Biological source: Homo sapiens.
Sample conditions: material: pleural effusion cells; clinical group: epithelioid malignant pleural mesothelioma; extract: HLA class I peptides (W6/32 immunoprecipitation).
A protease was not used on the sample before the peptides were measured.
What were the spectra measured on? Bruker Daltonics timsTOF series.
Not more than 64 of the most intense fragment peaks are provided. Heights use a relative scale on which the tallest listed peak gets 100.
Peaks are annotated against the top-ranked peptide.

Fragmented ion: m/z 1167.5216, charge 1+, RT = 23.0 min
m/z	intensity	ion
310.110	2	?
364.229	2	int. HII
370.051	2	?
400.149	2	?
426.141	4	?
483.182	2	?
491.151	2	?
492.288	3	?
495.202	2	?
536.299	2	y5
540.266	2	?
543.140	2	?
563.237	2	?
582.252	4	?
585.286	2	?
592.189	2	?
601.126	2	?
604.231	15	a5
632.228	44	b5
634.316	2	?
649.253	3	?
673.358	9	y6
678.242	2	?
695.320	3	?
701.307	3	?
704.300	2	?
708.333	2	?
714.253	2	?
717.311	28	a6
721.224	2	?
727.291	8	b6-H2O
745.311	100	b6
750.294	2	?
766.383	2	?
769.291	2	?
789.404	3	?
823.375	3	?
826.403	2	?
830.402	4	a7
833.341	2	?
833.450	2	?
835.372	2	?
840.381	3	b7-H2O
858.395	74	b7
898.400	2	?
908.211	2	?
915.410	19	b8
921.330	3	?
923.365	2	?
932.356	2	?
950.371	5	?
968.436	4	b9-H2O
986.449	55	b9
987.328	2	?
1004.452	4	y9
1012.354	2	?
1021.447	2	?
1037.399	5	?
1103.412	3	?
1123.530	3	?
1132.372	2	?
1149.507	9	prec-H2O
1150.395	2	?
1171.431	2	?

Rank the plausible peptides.
1) YSEDHIIGAY: 99%

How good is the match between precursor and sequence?
The error is -8.6 ppm relative to the theoretical m/z of 1167.5317.

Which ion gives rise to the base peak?
m/z 745.311, ion b6, the first 6 residues (YSEDHI), charge 1+.

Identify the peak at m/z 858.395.
m/z 858.395, ion b7, the first 7 residues (YSEDHII), charge 1+.